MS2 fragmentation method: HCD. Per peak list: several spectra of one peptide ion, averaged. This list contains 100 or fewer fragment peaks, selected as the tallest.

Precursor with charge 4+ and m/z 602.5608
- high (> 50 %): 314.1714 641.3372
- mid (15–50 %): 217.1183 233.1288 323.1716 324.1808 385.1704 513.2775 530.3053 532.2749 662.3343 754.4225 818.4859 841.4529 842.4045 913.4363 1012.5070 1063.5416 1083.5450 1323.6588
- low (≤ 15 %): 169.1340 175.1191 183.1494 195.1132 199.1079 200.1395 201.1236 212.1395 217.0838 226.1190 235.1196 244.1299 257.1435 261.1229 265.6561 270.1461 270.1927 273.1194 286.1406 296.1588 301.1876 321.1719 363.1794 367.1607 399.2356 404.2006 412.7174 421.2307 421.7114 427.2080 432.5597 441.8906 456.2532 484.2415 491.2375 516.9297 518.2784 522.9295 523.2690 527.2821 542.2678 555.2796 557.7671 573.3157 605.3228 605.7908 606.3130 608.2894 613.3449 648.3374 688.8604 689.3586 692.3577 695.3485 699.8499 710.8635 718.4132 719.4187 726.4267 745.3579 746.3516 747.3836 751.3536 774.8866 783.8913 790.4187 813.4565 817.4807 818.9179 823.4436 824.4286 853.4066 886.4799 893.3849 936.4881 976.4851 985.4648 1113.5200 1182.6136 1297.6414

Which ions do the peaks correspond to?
{"257.14": "b4^2", "270.15": "int(PAT)", "270.19": "b2", "286.14": "int(DVA)", "321.17": "b5^2", "385.17": "int(PATD)", "399.24": "b3", "412.72": "b7-NH3^2", "421.23": "b7^2", "484.24": "int(PATDV)", "513.28": "b4", "522.93": "y16^3", "523.27": "y16^3 isotope", "555.28": "int(PATDVA)", "608.29": "y6", "613.34": "a5", "641.34": "b5", "689.36": "b13-H2O^2", "699.85": "y14^2", "726.43": "a6", "754.42": "b6", "783.89": "y16^2", "813.46": "a7", "823.44": "b7-H2O", "824.43": "b7-NH3", "841.45": "b7", "842.40": "y8", "913.44": "y9", "1012.51": "y10", "1083.55": "y11", "1182.61": "y12", "1297.64": "y13"}

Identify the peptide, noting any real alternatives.
RLENQLSPATDVAVAPHSSASKE - 0.99

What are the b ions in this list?
b2, b3, b4, b5, b6 and b7.

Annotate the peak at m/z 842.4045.
You are looking at y8 at m/z 842.4045, which corresponds to the last 8 residues (PHSSASKE), charge 1+.

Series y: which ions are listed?
y6, y8, y9, y10, y11, y12, y13, y14 and y16.